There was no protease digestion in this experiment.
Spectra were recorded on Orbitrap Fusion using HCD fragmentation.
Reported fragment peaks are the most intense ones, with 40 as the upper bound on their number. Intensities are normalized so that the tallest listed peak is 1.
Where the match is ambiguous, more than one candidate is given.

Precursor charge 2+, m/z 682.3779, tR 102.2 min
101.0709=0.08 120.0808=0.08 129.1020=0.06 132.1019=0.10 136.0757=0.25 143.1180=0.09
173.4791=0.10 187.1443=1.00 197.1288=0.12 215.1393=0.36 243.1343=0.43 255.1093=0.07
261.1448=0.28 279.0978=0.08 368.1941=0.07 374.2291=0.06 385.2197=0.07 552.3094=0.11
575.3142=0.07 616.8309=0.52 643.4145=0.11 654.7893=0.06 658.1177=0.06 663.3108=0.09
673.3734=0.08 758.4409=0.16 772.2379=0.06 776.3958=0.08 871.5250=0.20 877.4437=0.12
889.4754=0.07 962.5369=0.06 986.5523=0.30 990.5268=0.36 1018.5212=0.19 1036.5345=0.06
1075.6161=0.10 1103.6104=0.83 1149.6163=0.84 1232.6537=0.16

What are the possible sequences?
1. TLYDLDRIIEL - 0.99

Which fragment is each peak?
132.1019,y1+
136.0757,Imm-Y
187.1443,a2+
197.1288,b2-H2O+
215.1393,b2+
243.1343,y2-H2O+
261.1448,y2+
279.0978,internal YD
374.2291,y3+
385.2197,internal LDR
552.3094,b9++
575.3142,y9++
616.8309,b10++
643.4145,y5+
673.3734,prec-H2O++
758.4409,y6+
871.5250,y7+
877.4437,b7+
962.5369,a8+
986.5523,y8+
990.5268,b8+
1075.6161,a9+
1103.6104,b9+
1149.6163,y9+
1232.6537,b10+